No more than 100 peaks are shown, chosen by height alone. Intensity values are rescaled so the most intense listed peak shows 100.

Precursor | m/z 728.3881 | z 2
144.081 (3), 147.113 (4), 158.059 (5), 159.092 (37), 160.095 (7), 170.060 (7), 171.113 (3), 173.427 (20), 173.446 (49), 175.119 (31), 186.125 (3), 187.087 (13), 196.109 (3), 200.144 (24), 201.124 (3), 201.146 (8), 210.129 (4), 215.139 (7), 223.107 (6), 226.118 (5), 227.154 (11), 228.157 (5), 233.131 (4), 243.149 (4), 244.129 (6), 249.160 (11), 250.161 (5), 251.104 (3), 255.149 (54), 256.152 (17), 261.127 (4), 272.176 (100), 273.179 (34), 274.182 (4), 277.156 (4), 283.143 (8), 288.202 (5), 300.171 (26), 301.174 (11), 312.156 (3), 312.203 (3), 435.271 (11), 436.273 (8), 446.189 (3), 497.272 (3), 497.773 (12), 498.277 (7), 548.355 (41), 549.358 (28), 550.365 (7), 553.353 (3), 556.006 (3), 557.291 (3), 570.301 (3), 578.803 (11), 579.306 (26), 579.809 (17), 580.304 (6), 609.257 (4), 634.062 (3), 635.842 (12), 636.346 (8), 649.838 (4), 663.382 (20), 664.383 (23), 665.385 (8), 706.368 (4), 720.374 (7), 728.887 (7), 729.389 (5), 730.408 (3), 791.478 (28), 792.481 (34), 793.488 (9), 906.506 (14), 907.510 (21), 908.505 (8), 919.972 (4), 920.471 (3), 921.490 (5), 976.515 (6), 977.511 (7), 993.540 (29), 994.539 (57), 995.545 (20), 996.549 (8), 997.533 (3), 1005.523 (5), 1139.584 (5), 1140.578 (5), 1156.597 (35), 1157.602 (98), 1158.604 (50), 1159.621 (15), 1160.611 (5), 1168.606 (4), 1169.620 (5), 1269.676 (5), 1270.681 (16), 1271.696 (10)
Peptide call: WLYSDKDIFIR
Match probability: 99%
Formula: C70H102N16O18 | Mass error: +4.0 ppm | Cleavages seen: 10 of 10 | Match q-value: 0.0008 | Source protein: Heat shock protein 90 (Heat shock protein HtpG)(High temperature protein G) (htpG, Q18D10) | Organism: Clostridioides difficile | Observed mass: 1454.762 Da
Peaks accounted for: [(175.119, "y1+"), (288.202, "y2+"), (435.271, "y3+"), (548.355, "y4+"), (663.382, "y5+"), (791.478, "y6+"), (906.506, "y7+"), (993.540, "y8+"), (497.272, "y8++"), (1156.597, "y9+"), (578.803, "y9++"), (1269.676, "y10+"), (300.171, "b2+"), (976.515, "y8-NH3+"), (1139.584, "y9-NH3+"), (272.176, "a2+"), (446.189, "internal SDKD"), (159.092, "Imm-W"), (160.095, "Imm-W isotope"), (273.179, "a2+ isotope"), (274.182, "a2+ 2nd isotope"), (301.174, "b2+ isotope"), (549.358, "y4+ isotope"), (550.365, "y4+ 2nd isotope"), (977.511, "y8-NH3+ isotope"), (1140.578, "y9-NH3+ isotope")]

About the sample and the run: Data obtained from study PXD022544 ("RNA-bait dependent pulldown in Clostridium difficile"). This sample is of Clostridioides difficile 630 origin. Sample conditions: strain: 630; material: cell lysate; extract: RNA-bait pull-down eluate (streptavidin beads). Digestion: trypsin. Instrument = Orbitrap Fusion; fragmentation = HCD.